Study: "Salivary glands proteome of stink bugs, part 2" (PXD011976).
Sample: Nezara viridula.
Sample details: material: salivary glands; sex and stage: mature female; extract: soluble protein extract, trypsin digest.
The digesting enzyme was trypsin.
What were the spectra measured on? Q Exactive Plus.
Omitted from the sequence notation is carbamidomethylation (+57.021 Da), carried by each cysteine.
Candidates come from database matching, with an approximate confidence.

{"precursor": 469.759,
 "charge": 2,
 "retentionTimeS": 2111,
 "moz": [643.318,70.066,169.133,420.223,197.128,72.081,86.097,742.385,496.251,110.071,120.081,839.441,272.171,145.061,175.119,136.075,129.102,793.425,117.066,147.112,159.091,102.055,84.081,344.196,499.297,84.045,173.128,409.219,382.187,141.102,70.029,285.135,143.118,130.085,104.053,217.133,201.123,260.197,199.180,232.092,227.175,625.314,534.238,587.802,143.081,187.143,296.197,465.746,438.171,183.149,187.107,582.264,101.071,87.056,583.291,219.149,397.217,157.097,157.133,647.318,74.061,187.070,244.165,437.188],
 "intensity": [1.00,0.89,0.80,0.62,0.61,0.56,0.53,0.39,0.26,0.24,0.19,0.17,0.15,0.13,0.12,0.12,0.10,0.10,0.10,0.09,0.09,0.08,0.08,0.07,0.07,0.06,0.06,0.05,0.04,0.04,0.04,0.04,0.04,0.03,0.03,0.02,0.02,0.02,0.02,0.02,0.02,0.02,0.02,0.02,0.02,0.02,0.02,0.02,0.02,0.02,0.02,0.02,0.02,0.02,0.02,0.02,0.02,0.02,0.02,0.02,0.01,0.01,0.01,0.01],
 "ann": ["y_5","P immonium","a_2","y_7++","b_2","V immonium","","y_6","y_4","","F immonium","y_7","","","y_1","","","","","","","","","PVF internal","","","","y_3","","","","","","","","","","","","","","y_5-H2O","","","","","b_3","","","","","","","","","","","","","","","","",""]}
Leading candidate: VPVFSFSR - confident
Mods: none
Theoretical neutral mass: 937.5022 Da
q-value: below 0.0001
Order not fixed by the main ion series: F6-S7